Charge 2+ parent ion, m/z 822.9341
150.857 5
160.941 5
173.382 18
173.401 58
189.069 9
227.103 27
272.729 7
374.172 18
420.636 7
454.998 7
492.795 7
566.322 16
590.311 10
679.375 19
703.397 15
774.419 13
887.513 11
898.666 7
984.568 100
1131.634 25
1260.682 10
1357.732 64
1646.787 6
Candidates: {"GMVPEFPIALLAC(cam)AR": 0.99}
Mods: carbamidomethylation on C13 | Elemental formula: C74H121N19O19S2 | Precursor mass error: +0.5 ppm | Matched intensity: 74% | Species: Ferrimicrobium acidiphilum | Cleavage: one end was not made by the enzyme | Residues the ladder does not order: G1-M2, L11-R15
Fragment annotation:
590.311 → y5
703.397 → y6 +L
774.419 → y7 +A
887.513 → y8 +I
984.568 → y9 +P
492.795 → y9++
1131.634 → y10 +F
566.322 → y10++
1260.682 → y11 +E
1357.732 → y12 +P
679.375 → y12++
189.069 → b2 +GM
227.103 → int(PE)
374.172 → int(PEF)

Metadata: Sample organism: Ferrimicrobium acidiphilum DSM 19497. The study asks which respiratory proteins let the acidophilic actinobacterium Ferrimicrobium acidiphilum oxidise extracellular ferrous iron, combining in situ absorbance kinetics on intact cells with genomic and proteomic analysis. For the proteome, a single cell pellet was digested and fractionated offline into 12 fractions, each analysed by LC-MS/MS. Experimental condition: run type: fraction series; strain: DSM 19497; material: cells; fraction: basic reverse phase fraction 05. Enzymatic digestion was performed using trypsin. Mass spectrometer Orbitrap Fusion, fragmentation HCD.